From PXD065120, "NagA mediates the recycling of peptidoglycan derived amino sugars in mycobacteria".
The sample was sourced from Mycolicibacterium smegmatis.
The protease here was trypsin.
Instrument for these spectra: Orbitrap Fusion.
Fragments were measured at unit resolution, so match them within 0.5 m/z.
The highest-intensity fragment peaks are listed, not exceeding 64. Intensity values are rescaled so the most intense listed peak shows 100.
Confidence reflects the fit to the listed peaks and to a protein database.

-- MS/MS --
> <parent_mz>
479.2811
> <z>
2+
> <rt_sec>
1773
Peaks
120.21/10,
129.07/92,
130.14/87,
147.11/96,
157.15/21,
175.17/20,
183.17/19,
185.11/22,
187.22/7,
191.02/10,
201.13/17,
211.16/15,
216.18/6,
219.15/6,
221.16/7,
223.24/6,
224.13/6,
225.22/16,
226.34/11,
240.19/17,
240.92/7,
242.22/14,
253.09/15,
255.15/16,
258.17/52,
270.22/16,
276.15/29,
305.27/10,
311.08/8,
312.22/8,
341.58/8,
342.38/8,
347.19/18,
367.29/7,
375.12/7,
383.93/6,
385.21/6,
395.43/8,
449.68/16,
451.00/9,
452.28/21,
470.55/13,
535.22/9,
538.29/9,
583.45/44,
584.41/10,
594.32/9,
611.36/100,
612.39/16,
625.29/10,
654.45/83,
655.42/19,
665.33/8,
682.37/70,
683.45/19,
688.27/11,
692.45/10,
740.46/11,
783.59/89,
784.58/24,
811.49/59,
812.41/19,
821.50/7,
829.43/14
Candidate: RLPLMAEK
Est. probability: 99%
Mods: none
Monoisotopic mass: 956.5477 Da
Intensity explained: 47%
Source protein: Probable malate:quinone oxidoreductase (mqo, A0QVL2)
Position in protein: 161-168
Protein's organism: Mycolicibacterium smegmatis
Order not shown by the fragments: R1-L2, L4-M5
Explained peaks:
m/z 129.07: a1
m/z 147.11: y1
m/z 242.22: a2
m/z 253.09: b2-NH3
m/z 258.17: y2-H2O
m/z 270.22: b2
m/z 276.15: y2
m/z 347.19: y3
m/z 367.29: b3
m/z 452.28: a4
m/z 470.55: parent-H2O(2+)
m/z 594.32: b5-NH3
m/z 611.36: b5
m/z 612.39: b5 isotope
m/z 665.33: b6-NH3
m/z 682.37: b6
m/z 683.45: b6 isotope
m/z 688.27: y6
m/z 811.49: b7
m/z 812.41: b7 isotope